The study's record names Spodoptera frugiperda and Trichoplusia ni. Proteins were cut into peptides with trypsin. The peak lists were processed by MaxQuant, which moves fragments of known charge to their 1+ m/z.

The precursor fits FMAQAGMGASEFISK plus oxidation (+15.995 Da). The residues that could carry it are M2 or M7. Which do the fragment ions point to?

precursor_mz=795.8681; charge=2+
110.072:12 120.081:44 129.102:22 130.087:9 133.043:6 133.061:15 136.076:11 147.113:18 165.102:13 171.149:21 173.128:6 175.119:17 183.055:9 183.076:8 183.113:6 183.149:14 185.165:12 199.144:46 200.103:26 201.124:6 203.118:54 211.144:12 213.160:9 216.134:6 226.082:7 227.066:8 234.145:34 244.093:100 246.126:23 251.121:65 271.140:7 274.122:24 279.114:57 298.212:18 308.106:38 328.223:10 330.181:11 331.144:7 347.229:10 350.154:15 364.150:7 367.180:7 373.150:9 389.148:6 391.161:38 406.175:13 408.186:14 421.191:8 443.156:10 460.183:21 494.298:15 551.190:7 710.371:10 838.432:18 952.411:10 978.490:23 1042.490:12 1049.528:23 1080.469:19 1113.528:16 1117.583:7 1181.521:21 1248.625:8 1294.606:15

The modification is located at M7, i.e. FMAQAGM[+15.9949]GASEFISK. Fits M7, not M2: b2 at 279.114, b3 at 350.154 and y11 at 1113.528.

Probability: 0.99
Peaks accounted for:
ion	m/z
y1	147.113
y2	234.145
y3	347.229
y4	494.298
y6	710.371
y8	838.432
y10	1042.490
y11	1113.528
b2	279.114
b3	350.154
y1-H2O	129.102
y1-NH3	130.087
y2-H2O	216.134
y10-CH4SO	978.490
y11-CH4SO	1049.528
y13-CH4SO	1248.625
y13-H2O	1294.606
a2	251.121
int. AQA	271.140
int. MAQ	331.144
int. SEF	364.150
imm. F	120.081